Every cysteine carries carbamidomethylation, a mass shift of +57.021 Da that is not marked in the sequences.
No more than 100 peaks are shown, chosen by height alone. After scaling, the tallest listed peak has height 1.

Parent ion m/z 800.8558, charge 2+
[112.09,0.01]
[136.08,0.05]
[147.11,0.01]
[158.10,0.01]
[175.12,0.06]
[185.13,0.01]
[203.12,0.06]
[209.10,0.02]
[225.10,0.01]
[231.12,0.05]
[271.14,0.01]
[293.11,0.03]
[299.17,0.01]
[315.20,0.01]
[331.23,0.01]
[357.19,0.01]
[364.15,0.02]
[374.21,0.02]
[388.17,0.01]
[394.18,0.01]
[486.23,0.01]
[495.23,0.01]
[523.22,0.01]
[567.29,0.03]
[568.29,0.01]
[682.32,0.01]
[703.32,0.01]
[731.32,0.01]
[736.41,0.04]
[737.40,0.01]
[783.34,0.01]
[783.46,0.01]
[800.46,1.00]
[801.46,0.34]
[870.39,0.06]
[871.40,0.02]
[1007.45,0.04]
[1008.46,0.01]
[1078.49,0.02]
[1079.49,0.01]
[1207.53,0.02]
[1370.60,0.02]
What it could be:
1) MVYEAHSTDYQTR	confident
Mass error: -1.1 ppm
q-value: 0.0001
Protein: D-tagatose-1,6-bisphosphate aldolase subunit GatZ (gatZ, Q8X7H4)
Taxon: Escherichia coli
Precursor neutral mass: 1599.697 Da
Stretches of unproven order: M1-V2, S7-T8, Y10-T12
Fragment annotation: 112.09 -> imm. R-NH3; 136.08 -> imm. Y; 175.12 -> y1; 203.12 -> a2; 209.10 -> int AH; 225.10 -> int HS; 231.12 -> b2; 293.11 -> int YE; 364.15 -> int YEA; 394.18 -> b3; 495.23 -> y8-H2O++; 523.22 -> b4; 567.29 -> y4; 568.29 -> y4 M+1; 682.32 -> y5; 703.32 -> a6; 731.32 -> b6; 870.39 -> y7; 871.40 -> y7 M+1; 1007.45 -> y8; 1008.46 -> y8 M+1; 1078.49 -> y9; 1079.49 -> y9 M+1; 1207.53 -> y10; 1370.60 -> y11

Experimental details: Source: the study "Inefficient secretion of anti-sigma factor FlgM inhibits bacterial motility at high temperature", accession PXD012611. This sample is of Escherichia coli origin. Experimental condition: run type: fraction series; material: cells; pool: peptides of all growth temperatures (37°C and 42°C); extract: high pH reversed-phase peptide fraction. The protease here was trypsin. The instrument in this experiment was Q Exactive.